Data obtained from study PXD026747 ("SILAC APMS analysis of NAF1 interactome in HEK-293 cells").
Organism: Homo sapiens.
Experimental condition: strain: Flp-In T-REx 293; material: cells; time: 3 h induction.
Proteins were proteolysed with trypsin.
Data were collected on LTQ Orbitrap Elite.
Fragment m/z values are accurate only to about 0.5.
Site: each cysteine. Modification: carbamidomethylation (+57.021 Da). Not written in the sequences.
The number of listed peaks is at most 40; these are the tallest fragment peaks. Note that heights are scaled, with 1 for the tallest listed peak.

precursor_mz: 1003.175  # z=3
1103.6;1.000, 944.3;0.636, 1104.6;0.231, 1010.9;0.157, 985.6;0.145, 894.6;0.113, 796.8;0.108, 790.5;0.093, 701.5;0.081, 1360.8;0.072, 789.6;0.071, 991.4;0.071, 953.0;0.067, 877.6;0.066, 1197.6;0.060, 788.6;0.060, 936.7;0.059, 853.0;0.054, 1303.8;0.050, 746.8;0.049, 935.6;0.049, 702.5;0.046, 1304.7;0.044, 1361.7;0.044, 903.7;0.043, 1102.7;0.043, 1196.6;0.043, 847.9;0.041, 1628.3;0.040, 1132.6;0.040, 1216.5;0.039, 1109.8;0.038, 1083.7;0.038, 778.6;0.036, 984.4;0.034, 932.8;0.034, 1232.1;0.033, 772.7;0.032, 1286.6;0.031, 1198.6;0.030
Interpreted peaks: y7 = 935.6; y9 +PA = 1103.6; y11 +TV = 1303.8; b7 = 790.5; b15(2+) = 796.8; b16(2+) +I = 853.0; b17(2+) +T = 903.7; y11-NH3 = 1286.6; b17-H2O(2+) = 894.6; b18-H2O(2+) = 944.3; y9 isotope = 1104.6; y11 isotope = 1304.7
Candidates:
1) EIAEAYLGYPVTNAVITVPAYFNDSQR(+6.02), probability 90%
Mods: a heavy SILAC label on R27; Formula: C131[13C]6H205N33O43; Calculated monoisotopic mass: 3006.5070 Da; Share of listed intensity explained: 61%; Backbone bonds with an ion: 6 of 26; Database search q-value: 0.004; Protein's organism: Homo sapiens; Stretches of unproven order: E1-L7, G8-V15, P19-A20, Y21-R27